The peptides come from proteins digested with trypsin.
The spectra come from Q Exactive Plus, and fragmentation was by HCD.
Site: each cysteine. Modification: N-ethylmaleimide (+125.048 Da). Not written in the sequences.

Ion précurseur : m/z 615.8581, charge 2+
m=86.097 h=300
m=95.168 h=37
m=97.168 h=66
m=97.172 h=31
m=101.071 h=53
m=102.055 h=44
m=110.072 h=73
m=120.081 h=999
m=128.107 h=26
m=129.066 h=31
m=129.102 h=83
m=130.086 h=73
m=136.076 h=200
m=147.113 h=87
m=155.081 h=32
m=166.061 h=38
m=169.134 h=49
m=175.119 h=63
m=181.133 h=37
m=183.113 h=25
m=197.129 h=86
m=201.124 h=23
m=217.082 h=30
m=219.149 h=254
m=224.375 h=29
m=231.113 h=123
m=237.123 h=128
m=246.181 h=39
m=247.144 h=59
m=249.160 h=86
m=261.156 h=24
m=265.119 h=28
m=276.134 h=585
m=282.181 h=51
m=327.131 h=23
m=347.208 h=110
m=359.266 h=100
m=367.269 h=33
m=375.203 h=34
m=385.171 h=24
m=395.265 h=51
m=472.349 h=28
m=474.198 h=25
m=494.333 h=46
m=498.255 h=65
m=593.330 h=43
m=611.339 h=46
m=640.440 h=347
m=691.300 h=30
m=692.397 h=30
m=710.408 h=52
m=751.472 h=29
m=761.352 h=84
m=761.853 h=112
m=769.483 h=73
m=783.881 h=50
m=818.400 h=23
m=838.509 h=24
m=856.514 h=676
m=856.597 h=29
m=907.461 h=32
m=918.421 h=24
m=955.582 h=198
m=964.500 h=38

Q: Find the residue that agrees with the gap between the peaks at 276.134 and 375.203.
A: Taking the difference yields 99.069, in agreement with valine (V), residue mass 99.068.

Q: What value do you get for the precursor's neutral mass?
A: Take the m/z, subtract 1.00728, multiply what remains by 2, and you get 1229.702 Da.

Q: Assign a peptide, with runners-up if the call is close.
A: GAFVSEPAILVK
P(correct): 99%

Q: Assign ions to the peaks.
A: 120.081 (imm(F)); 856.514 (y8+); 276.134 (b3+); 640.440 (y6+); 86.097 (imm(L/I)); 219.149 (int. FV-CO); 955.582 (y9+); 347.208 (a4+); 359.266 (y3+); 147.113 (y1+); 129.102 (y1-H2O+); 769.483 (y7+); 130.086 (y1-NH3+); 247.144 (int. FV); 101.071 (a2+); 395.265 (int. PAIL); 282.181 (int. PAI); 494.333 (int. PAILV); 102.055 (imm(E)); 246.181 (y2+); 375.203 (b4+); 129.066 (b2+); 217.082 (int. SE); 751.472 (y7-H2O+); 472.349 (y4+); 838.509 (y8-H2O+); 385.171 (int. SEPA)

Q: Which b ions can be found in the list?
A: b2, b3 and b4.

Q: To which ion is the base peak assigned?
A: m/z: 120.081 | Ion: imm(F) | Description: the immonium ion of phenylalanine